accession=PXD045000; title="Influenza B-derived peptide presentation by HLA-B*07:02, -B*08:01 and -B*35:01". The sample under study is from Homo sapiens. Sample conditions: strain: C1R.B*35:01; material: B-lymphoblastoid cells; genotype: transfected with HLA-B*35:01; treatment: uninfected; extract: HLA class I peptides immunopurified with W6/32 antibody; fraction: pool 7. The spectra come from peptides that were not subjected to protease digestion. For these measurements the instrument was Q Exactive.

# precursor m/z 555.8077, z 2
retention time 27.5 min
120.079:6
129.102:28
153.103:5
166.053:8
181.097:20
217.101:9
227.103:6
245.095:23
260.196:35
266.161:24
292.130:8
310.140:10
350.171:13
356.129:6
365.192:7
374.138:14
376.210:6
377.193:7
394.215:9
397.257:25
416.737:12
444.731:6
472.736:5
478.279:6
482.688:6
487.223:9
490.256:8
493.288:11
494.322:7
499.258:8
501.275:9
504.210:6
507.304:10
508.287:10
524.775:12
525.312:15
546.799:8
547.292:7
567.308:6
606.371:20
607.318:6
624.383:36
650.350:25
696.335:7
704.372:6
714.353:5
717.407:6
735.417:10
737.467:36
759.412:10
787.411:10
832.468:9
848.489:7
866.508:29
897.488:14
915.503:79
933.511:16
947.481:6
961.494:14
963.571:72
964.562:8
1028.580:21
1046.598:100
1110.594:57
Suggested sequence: M[Oxidation]PELVQHKL
How sure: high, 99%
Lower-ranked matches: none
Modified residues: oxidation on M1
Calculated mass: 1109.5903 Da
Error: +9.5 ppm
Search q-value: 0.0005
Residues the ladder does not order: none
Matched peaks: 181.097 -> b(2)-CH4SO; 217.101 -> a(2); 245.095 -> b(2); 260.196 -> y(2); 310.140 -> b(3)-CH4SO; 356.129 -> b(3)-H2O; 365.192 -> int VQH; 374.138 -> b(3); 397.257 -> y(3); 478.279 -> int LVQH; 487.223 -> b(4); 490.256 -> b(8)²⁺; 493.288 -> int VQHK; 507.304 -> y(4)-H2O; 508.287 -> y(4)-NH3; 525.312 -> y(4); 546.799 -> prec-H2O²⁺; 547.292 -> prec-NH3²⁺; 624.383 -> y(5); 650.350 -> b(6)-CH4SO; 696.335 -> b(6)-H2O; 704.372 -> int PELVQH; 714.353 -> b(6); 737.467 -> y(6); 787.411 -> b(7)-CH4SO; 848.489 -> y(7)-H2O; 866.508 -> y(7); 915.503 -> b(8)-CH4SO; 961.494 -> b(8)-H2O; 963.571 -> y(8); 1110.594 -> prec